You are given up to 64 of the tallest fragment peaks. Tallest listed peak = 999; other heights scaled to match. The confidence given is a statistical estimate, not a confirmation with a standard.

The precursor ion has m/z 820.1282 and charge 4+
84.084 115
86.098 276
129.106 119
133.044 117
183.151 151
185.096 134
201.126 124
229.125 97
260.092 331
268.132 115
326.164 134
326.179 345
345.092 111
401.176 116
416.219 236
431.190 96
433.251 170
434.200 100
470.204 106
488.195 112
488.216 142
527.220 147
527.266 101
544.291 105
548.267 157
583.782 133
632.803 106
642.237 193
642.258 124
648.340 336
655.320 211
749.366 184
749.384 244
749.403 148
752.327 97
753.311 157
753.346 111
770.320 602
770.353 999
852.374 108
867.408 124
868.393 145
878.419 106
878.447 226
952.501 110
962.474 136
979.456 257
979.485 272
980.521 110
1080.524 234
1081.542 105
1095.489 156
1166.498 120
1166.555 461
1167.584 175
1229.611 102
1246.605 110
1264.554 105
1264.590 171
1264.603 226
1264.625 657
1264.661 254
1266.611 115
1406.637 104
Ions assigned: {"648.34": "y_6", "749.38": "y_7 +T", "878.42": "y_8 +E", "979.46": "y_9 +T", "1080.52": "y_10 +T", "1264.60": "y_12 +PS", "632.80": "y_12^2", "770.32": "b_7", "434.20": "b_8^2 +P", "1095.49": "b_10 +ID", "1166.56": "b_11 +A", "201.13": "y_2-17", "416.22": "y_4-17", "1246.61": "y_12-18", "752.33": "b_7-18", "753.31": "b_7-17", "962.47": "b_9-18", "1406.64": "b_14-17", "431.19": "int(TSQN)", "642.24": "int(PADDQD)", "86.10": "imm L/I", "133.04": "imm C(cam)"}
Call: KPADDQDPIDALSGDLDSC[Carbamidomethyl]PSTTETSQNTAK
Posterior probability: 90%
Mods: carbamidomethylation on C19 | Explained intensity: 37% | Bonds covered: 10 of 30 | Taxon: Homo sapiens | Precursor neutral mass: 3276.484 Da

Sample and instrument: Sample: Homo sapiens. Proteolytic enzyme: trypsin. These spectra were measured on TripleTOF 5600.